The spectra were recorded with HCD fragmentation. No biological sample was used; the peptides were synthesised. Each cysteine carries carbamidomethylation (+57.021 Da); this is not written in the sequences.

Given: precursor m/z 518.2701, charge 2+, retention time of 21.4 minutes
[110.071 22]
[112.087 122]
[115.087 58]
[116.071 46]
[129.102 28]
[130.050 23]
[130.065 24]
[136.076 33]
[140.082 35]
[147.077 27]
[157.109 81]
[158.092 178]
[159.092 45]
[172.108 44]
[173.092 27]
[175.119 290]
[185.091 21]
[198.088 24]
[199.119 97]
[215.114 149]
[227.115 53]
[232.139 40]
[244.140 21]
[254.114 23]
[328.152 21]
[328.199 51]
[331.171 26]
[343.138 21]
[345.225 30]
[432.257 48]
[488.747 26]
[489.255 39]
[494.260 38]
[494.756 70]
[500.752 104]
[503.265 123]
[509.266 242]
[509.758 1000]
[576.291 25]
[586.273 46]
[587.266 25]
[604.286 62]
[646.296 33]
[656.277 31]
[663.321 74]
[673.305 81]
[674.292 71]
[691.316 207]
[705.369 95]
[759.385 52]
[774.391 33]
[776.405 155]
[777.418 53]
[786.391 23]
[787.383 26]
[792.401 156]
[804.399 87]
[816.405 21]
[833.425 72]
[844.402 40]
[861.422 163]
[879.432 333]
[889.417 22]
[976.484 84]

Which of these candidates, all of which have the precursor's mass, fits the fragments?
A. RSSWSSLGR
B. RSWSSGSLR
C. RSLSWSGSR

A = RSSWSSLGR. For the b and y ions, the match counts are 13 for A, 7 for B and 6 for C.

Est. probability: 99%
Annotation: immonium R-NH3 112.087, y1-H2O+ 157.109, y1-NH3+ 158.092, immonium W 159.092, y1+ 175.119, y2-NH3+ 215.114, b2-NH3+ 227.115, y2+ 232.139, b2+ 244.140, y3-NH3+ 328.199, b3+ 331.171, y3+ 345.225, y4+ 432.257, prec-H2O++ 509.266, prec-NH3++ 509.758, a5+ 576.291, b5-H2O+ 586.273, b5+ 604.286, a6+ 663.321, b6-H2O+ 673.305, b6-NH3+ 674.292, b6+ 691.316, y6+ 705.369, y7-H2O+ 774.391, a7+ 776.405, b7-H2O+ 786.391, y7+ 792.401, b7+ 804.399, a8+ 833.425, b8-NH3+ 844.402, b8+ 861.422, y8+ 879.432